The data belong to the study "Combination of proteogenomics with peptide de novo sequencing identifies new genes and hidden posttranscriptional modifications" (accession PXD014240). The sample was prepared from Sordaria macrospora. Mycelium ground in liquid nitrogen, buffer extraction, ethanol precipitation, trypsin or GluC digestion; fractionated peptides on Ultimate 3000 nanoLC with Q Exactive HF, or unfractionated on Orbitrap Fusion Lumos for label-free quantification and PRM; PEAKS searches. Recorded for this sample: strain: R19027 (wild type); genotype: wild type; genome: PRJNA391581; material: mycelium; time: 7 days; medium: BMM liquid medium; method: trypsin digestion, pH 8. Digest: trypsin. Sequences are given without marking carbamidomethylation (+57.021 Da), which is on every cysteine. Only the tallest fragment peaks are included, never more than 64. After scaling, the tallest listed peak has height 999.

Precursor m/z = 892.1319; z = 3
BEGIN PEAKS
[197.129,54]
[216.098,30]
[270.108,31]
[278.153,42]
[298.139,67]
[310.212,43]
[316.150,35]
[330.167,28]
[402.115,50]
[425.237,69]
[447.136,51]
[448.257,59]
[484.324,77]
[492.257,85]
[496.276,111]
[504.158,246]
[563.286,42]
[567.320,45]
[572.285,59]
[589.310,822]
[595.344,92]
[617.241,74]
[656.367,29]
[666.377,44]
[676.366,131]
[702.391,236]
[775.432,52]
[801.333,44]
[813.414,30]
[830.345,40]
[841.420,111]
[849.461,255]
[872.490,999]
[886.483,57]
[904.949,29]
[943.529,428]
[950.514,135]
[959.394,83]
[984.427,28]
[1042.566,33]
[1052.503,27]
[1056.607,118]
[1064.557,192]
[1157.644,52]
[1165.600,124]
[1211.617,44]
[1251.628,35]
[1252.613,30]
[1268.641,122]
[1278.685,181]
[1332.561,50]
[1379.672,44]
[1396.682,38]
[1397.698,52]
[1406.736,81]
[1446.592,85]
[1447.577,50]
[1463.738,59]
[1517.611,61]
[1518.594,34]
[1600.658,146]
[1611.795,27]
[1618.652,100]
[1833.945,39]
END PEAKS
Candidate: VSELFAGHPNLIQGFNTFLPPGYR
Probability: 99%
Other candidates: -
Calculated monoisotopic mass: 2673.3704 Da | Intensity explained: 43% | Bonds covered: 13 of 23 | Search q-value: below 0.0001 | Protein's organism: Sordaria macrospora | Neutral mass: 2673.374 Da | Order taken from the database: V1-E3, L4-H8, P9-N10, P21-R24
Fragment annotation:
y4: 492.257
y5: 589.310
y6: 702.391
y7: 849.461
y7^2: 425.237
y8: 950.514
y9: 1064.557
y10: 1211.617
y11: 1268.641
y12: 1396.682
y16: 1833.945
b3: 316.150
b8: 841.420
b10: 1052.503
b11: 1165.600
b12: 1278.685
b13: 1406.736
y5-17: 572.285
y11-17: 1251.628
y12-17: 1379.672
b3-18: 298.139
b17-17^2: 904.949
int. NT: 216.098
int. SEL: 330.167
y12 isotope: 1397.698
Further peaks fit a co-eluting peptide: INGDQATIQVYEETAGVMVGDPVLR [z=3] - y4 484.324, b8 813.414, y8 886.483, y10 1042.566